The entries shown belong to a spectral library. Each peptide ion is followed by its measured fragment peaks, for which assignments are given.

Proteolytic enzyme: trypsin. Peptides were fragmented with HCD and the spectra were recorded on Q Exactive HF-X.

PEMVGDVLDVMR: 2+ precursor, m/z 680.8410
<pre>
• x 100.49; ab 35
• x 104.05; ab 56; ann M immonium
• x 115.09; ab 158
• x 120.08; ab 175
• x 129.10; ab 98
• x 130.09; ab 41
• x 136.08; ab 49
• x 143.08; ab 214
• x 147.11; ab 88
• x 157.14; ab 50
• x 159.09; ab 53
• x 171.15; ab 40
• x 175.12; ab 116; ann y1
• x 185.13; ab 54
• x 199.11; ab 426; ann a2
• x 203.12; ab 82
• x 227.11; ab 1000; ann b2
• x 242.15; ab 69
• x 267.15; ab 72
• x 275.21; ab 33
• x 294.18; ab 51
• x 300.93; ab 49
• x 306.16; ab 35; ann y2
• x 312.16; ab 51
• x 340.15; ab 142
• x 357.18; ab 34
• x 358.15; ab 561; ann b3
• x 391.24; ab 128
• x 405.23; ab 185; ann y3
• x 425.24; ab 107
• x 429.22; ab 130; ann a4
• x 431.25; ab 60
• x 440.22; ab 56
• x 453.24; ab 218
• x 457.22; ab 95; ann b4
• x 458.23; ab 67
• x 462.24; ab 35
• x 503.27; ab 39
• x 510.81; ab 45
• x 520.26; ab 85; ann y4
• x 523.33; ab 44
• x 524.28; ab 148
• x 610.32; ab 72
• x 629.27; ab 45; ann b6
• x 633.35; ab 143; ann y5
• x 637.38; ab 40
• x 652.37; ab 51
• x 660.35; ab 128
• x 723.41; ab 191
• x 732.42; ab 242; ann y6
• x 773.44; ab 104
• x 793.44; ab 36
• x 836.50; ab 158
• x 847.45; ab 108; ann y7
• x 880.41; ab 49
• x 904.47; ab 909; ann y8
• x 907.54; ab 268
• x 1003.54; ab 410; ann y9
• x 1020.63; ab 51
• x 1066.47; ab 57
• x 1120.56; ab 179
• x 1134.58; ab 506; ann y10
• x 1219.63; ab 62
• x 1263.62; ab 146; ann y11
</pre>
Estimated confidence: 99%

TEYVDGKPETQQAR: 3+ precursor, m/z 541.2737
<pre>
• x 101.07; ab 58; ann Q immonium
• x 102.06; ab 59; ann E immonium
• x 111.62; ab 50
• x 129.10; ab 653
• x 130.09; ab 76
• x 132.08; ab 66
• x 136.06; ab 88
• x 136.08; ab 506; ann Y immonium
• x 140.07; ab 116
• x 147.11; ab 73
• x 168.07; ab 97
• x 175.12; ab 118; ann y1
• x 185.09; ab 74
• x 185.13; ab 64
• x 186.13; ab 270; ann internal-GK
• x 203.11; ab 726; ann a2
• x 205.07; ab 102
• x 216.12; ab 137
• x 231.10; ab 644; ann b2
• x 235.15; ab 287; ann internal-YV-CO
• x 240.14; ab 49
• x 244.11; ab 92
• x 246.16; ab 69; ann y2
• x 263.14; ab 123; ann internal-YV
• x 283.14; ab 245
• x 300.93; ab 412
• x 301.15; ab 112; ann internal-DGK
• x 304.14; ab 86
• x 315.78; ab 52
• x 371.13; ab 132
• x 392.13; ab 59
• x 394.17; ab 71; ann b3
• x 415.22; ab 131; ann y7++
• x 417.02; ab 52
• x 417.12; ab 125
• x 420.21; ab 109
• x 482.16; ab 78
• x 507.77; ab 143; ann y9++
• x 509.26; ab 114
• x 516.26; ab 53
• x 524.76; ab 65
• x 532.25; ab 273
• x 563.29; ab 87
• x 565.29; ab 382; ann y10++
• x 600.35; ab 250
• x 603.33; ab 93; ann y5
• x 614.82; ab 156; ann y11++
• x 634.32; ab 69
• x 696.36; ab 328; ann y12++
• x 711.27; ab 62
• x 777.38; ab 69
• x 778.38; ab 191
• x 829.43; ab 1000; ann y7
• x 839.41; ab 179
• x 840.40; ab 136
• x 1066.75; ab 50
• x 1217.56; ab 59
• x 1223.42; ab 54
</pre>
Estimated confidence: 99%